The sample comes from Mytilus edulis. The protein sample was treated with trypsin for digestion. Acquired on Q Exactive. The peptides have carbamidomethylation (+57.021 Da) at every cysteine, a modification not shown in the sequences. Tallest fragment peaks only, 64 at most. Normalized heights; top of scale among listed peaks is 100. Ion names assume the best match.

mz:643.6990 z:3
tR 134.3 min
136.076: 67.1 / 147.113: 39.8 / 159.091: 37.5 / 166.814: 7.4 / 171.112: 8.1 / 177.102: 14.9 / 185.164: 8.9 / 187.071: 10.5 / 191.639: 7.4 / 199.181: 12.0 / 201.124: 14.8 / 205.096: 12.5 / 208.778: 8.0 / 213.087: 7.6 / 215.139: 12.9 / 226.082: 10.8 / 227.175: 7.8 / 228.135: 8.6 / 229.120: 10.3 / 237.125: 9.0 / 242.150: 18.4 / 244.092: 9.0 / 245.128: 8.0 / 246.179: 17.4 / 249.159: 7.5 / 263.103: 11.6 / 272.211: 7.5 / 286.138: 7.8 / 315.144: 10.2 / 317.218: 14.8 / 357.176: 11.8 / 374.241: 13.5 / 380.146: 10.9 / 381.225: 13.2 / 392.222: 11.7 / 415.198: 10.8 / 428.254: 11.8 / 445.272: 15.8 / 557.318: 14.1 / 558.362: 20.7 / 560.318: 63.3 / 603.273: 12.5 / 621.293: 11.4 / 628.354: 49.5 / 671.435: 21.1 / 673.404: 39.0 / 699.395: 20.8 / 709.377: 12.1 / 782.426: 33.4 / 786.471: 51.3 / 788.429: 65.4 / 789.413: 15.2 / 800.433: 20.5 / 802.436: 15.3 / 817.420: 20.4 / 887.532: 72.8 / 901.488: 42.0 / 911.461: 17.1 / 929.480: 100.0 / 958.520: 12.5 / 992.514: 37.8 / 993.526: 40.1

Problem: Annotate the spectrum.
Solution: 929.480 (b9), 887.532 (y8), 786.471 (y7), 628.354 (b6), 901.488 (a9), 147.113 (y1), 782.426 (b8-H2O), 671.435 (y6), 699.395 (b7), 558.362 (y5), 800.433 (b8), 242.150 (VAA internal), 911.461 (b9-H2O), 445.272 (y4), 317.218 (y3), 557.318 (b5), 428.254 (y4-NH3), 228.135 (GVA internal)

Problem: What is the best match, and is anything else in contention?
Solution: RPFGVAATEITDILQGLK - 0.99

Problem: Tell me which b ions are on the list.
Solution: b5, b6, b7, b8 and b9.